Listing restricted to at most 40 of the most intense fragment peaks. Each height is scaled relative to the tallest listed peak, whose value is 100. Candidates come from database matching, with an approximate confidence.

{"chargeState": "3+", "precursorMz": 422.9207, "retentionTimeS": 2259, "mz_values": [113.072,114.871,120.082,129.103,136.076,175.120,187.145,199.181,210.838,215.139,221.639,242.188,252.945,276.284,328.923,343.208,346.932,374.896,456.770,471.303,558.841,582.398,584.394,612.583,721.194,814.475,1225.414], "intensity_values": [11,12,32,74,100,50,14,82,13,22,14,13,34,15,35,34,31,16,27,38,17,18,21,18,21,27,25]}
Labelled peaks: y1 +R (175.120), y3 +AP (343.208), y4 +K (471.303), y5 +L (584.394), y7 +TE (814.475), a2 (199.181)
Candidate sequences:
1. LLEPTELKAPR | high, 99%
PTMs: none
Molecular formula: C57H99N15O17
Error: +4.7 ppm
Share of listed intensity explained: 31%
Bonds covered: 5 of 10
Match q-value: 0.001
Observed mass: 1265.740 Da
Residues the ladder does not order: L1-P4, T5-E6, A9-P10

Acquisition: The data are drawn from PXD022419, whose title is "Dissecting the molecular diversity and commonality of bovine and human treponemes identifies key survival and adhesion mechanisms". The sample: material: cell pellet. The peptides result from digestion with trypsin. Acquisition was done on Q Exactive.